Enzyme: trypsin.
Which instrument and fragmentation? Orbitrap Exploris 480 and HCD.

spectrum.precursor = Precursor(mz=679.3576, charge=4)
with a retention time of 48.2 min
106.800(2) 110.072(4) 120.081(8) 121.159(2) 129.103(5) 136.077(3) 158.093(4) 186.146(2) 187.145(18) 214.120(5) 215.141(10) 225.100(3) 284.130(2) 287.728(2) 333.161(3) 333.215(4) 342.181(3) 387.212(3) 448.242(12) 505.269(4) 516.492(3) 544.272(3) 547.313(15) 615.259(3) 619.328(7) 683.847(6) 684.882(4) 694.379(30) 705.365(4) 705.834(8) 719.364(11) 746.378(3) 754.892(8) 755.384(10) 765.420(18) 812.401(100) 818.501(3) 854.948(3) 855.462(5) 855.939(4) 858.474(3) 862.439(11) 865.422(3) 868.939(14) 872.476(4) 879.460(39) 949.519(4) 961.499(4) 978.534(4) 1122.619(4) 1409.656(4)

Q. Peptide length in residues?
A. The peptide is 25 residues long.

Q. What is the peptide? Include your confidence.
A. TLAETKDLHIDEAADIVNAFVDSVK (almost certain)

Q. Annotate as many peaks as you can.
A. Imm-H 110.07; Imm-F 120.08; y1-H2O 129.10; a2 187.15; internal VN 214.12; b2 215.14; y3 333.22; y4 448.24; b9++ 505.27; y5 547.31; b11++ 619.33; b12++ 683.85; y6 694.38; b13++ 719.36; b14-NH3++ 746.38; b14++ 754.89; y7 765.42; b15++ 812.40; b8-NH3 855.46; y8-NH3 862.44; b16++ 868.94; b8 872.48; y8 879.46; y9-NH3 961.50; y9 978.53; b10 1122.62

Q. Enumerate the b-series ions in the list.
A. b2, b8, b9, b10, b11, b12, b13, b14, b15 and b16.